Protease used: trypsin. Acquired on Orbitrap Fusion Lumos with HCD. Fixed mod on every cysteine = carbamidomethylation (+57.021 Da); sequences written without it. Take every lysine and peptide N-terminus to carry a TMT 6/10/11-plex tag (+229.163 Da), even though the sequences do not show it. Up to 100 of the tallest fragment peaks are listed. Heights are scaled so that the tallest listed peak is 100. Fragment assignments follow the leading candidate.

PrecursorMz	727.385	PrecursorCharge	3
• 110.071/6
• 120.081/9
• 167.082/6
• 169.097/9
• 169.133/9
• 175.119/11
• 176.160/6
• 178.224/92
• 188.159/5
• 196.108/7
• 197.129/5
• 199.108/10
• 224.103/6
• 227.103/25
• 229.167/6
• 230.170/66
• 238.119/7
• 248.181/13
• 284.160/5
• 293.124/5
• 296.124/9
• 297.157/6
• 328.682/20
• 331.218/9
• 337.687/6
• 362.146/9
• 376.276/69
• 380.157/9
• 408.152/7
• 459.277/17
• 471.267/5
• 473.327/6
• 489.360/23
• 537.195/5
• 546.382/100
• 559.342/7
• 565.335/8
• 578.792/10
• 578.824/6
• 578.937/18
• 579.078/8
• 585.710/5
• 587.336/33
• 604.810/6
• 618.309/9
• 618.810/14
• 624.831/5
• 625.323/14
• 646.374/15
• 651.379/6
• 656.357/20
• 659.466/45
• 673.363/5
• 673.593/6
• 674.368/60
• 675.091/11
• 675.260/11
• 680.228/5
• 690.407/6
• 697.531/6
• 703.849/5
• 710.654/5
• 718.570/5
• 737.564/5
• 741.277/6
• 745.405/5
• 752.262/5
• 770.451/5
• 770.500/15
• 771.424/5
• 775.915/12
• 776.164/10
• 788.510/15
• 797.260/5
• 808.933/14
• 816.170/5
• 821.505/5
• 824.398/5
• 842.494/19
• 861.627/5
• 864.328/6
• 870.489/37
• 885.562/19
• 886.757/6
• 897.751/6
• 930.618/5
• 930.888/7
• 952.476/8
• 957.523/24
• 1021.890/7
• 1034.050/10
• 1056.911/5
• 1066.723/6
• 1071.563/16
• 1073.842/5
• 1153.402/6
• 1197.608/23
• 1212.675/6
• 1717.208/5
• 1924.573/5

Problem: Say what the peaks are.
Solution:
- y3, 546.382
- y1, 376.276
- intact tag, 230.170
- b4, 674.368
- y4, 659.466
- b6, 870.489
- b3, 587.336
- internal PE, 227.103
- b7, 957.523
- b10-98, 1197.608
- y2, 489.360
- b4-18, 656.357
- a6, 842.494
- y6, 885.562
- b2, 459.277
- b8, 1071.563
- y5, 788.510
- y5-18, 770.500
- a4, 646.374
- internal PE-28, 199.108
- internal PV-28, 169.133
- b1, 331.218
- a3, 559.342
- y10-98, 1212.675
- internal SPV, 284.160
- b5, 771.424
- internal PV, 197.129

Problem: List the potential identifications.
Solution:
1) TQQSPVSNGS(ph)PELGIK (secure)